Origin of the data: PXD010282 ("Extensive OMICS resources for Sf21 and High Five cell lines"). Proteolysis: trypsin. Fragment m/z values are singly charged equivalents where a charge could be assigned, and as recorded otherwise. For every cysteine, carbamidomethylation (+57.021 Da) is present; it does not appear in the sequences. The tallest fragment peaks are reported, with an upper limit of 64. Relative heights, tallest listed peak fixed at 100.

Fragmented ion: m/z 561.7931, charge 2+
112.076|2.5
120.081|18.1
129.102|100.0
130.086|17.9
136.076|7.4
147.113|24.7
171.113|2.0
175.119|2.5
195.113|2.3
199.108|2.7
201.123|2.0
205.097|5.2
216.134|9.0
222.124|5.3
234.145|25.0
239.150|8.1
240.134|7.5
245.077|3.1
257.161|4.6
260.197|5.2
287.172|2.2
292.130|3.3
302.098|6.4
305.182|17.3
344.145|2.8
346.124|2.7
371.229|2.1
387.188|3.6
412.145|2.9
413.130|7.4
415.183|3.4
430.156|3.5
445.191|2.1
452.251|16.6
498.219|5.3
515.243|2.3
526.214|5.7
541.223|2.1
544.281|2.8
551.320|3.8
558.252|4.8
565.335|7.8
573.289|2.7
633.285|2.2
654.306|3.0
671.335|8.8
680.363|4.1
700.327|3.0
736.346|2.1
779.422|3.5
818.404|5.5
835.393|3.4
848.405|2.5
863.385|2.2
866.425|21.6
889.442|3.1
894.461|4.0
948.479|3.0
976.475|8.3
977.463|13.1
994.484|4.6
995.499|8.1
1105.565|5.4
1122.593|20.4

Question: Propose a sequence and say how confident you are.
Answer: KQGEDIFASK (very strong, 99%)

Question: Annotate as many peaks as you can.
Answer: Imm-F at 120.081, y1-H2O+ at 129.102, y1-NH3+ at 130.086, y1+ at 147.113, y2-H2O+ at 216.134, y2+ at 234.145, b2-H2O+ at 239.150, b2-NH3+ at 240.134, int. ED at 245.077, b2+ at 257.161, y3-H2O+ at 287.172, int. GED at 302.098, y3+ at 305.182, int. GEDI at 415.183, int. QGED at 430.156, y4+ at 452.251, b5-NH3+ at 541.223, b5+ at 558.252, y5+ at 565.335, b6-NH3+ at 654.306, b6+ at 671.335, y6+ at 680.363, b7+ at 818.404, y8+ at 866.425, b8+ at 889.442, a9+ at 948.479, b9+ at 976.475, y9-NH3+ at 977.463, y9+ at 994.484

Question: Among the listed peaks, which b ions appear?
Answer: b2, b5, b6, b7, b8 and b9.

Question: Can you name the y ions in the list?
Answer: y1, y2, y3, y4, y5, y6, y8 and y9.

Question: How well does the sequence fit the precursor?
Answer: Since the calculated m/z is 561.7931, the error works out to 0.0 ppm.